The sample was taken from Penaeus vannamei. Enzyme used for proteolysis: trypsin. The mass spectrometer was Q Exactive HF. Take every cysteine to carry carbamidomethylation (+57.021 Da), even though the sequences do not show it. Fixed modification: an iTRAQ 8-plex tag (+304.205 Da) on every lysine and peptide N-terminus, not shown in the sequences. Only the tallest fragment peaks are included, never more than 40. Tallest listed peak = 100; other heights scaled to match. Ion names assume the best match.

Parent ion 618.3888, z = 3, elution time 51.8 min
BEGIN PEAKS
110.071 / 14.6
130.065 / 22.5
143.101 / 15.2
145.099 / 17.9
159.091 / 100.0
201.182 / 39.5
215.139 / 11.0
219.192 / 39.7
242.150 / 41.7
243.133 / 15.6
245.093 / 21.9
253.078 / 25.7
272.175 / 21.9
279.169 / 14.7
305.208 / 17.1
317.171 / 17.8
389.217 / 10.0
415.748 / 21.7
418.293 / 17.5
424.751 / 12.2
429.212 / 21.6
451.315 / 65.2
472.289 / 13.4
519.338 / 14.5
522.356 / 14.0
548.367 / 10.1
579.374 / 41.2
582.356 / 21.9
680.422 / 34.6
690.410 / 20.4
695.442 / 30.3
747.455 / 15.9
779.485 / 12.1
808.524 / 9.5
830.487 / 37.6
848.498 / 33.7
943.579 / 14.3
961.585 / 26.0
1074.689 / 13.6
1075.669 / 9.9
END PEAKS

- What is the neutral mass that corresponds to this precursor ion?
  1852.145 Da, calculated as (m/z − 1.00728) × 3.

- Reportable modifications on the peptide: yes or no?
  No, there is none to report.

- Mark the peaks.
  418.293 (b1), 451.315 (y1), 519.338 (b2), 522.356 (y2), 579.374 (y3), 680.422 (y4), 747.455 (b4), 779.485 (y5), 830.487 (b5-H2O), 848.498 (b5), 943.579 (b6-H2O), 961.585 (b6), 1074.689 (b7)

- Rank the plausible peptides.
  LTVETLLVTGAK
Posterior probability: 99%

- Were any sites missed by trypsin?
  None present.